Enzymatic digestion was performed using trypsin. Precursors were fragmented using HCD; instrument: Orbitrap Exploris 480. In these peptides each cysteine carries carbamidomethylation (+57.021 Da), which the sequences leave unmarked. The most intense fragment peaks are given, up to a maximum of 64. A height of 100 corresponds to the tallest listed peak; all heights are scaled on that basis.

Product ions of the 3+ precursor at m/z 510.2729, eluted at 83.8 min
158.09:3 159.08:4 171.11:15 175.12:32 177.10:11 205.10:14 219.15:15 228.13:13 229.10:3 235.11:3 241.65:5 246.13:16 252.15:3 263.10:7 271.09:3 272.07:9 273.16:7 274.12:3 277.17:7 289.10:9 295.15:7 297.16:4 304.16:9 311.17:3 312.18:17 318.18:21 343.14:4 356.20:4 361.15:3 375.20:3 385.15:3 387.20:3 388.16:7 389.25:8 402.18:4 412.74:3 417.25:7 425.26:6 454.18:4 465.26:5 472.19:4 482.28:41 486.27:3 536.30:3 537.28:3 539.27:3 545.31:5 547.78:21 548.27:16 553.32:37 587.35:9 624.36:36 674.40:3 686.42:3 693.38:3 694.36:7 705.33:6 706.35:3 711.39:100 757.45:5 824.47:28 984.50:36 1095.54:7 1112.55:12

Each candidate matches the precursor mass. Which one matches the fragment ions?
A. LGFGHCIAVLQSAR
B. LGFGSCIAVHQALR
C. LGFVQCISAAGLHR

Selected: C, LGFVQCISAAGLHR. Per candidate, the matched b and y ions number 4 for A, 5 for B and 19 for C.

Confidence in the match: 0.99
Fragment matches:
  158.09 y1-17
  159.08 int SA
  171.11 b2
  175.12 y1
  177.10 int GF-28
  205.10 int GF
  228.13 int VQ
  241.65 y4^2+
  246.13 int CI-28
  274.12 int CI
  277.17 y5^2+
  289.10 int QC
  295.15 y2-17
  304.16 int GFV
  312.18 y2
  318.18 b3
  343.14 int CIS-18
  356.20 y7^2+
  361.15 int CIS
  375.20 int FVQ
  388.16 int VQC
  389.25 a4
  402.18 int QCI
  412.74 y8^2+
  417.25 b4
  425.26 y3
  465.26 y4-17
  482.28 y4
  536.30 y5-17
  545.31 b5
  547.78 y10-18^2+
  548.27 y10-17^2+
  553.32 y5
  624.36 y6
  693.38 y7-18
  694.36 y7-17
  705.33 b6
  711.39 y7
  824.47 y8
  984.50 y9
  1095.54 y10-17
  1112.55 y10